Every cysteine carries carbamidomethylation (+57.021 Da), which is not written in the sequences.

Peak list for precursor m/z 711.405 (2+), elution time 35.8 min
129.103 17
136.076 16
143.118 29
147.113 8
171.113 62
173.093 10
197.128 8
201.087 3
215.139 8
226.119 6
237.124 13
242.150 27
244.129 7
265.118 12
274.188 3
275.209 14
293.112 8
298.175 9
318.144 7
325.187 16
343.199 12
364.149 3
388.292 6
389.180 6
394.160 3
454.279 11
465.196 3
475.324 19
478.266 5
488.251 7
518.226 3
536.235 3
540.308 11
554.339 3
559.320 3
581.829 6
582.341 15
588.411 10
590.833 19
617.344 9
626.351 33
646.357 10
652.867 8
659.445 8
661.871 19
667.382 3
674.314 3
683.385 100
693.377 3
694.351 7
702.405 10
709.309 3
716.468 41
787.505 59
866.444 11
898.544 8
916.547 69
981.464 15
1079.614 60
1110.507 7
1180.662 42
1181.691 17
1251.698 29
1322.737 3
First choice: VAATYEAGALSLKK [almost certain]
PTMs: none; Elemental formula: C64H108N16O20; Share of listed intensity explained: 74%; Cleavages seen: 13 of 13; Protein's organism: Homo sapiens; Observed mass: 1420.795 Da
Labelled peaks:
147.113	y1 +K
275.209	y2 +K
388.292	y3 +L
475.324	y4 +S
588.411	y5 +L
659.445	y6 +A
716.468	y7 +G
787.505	y8 +A
916.547	y9 +E
1079.614	y10 +Y
540.308	y10^2
1180.662	y11 +T
590.833	y11^2
1251.698	y12 +A
626.351	y12^2
1322.737	y13 +A
661.871	y13^2
171.113	b2 +VA
242.150	b3 +A
343.199	b4 +T
129.103	y1-H2O
898.544	y9-H2O
581.829	y11-H2O^2
617.344	y12-H2O^2
652.867	y13-H2O^2
325.187	b4-H2O
488.251	b5-H2O
143.118	a2
702.405	precursor-H2O^2
173.093	internal AT
201.087	internal EA
226.119	internal AAT-H2O
237.124	internal TY-CO
244.129	internal AAT
265.118	internal TY
293.112	internal YE
364.149	internal YEA
394.160	internal TYE
465.196	internal ATYE
136.076	imm(Y)

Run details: Source organism: Homo sapiens. The protein sample was treated with trypsin for digestion. The method of fragmentation was HCD.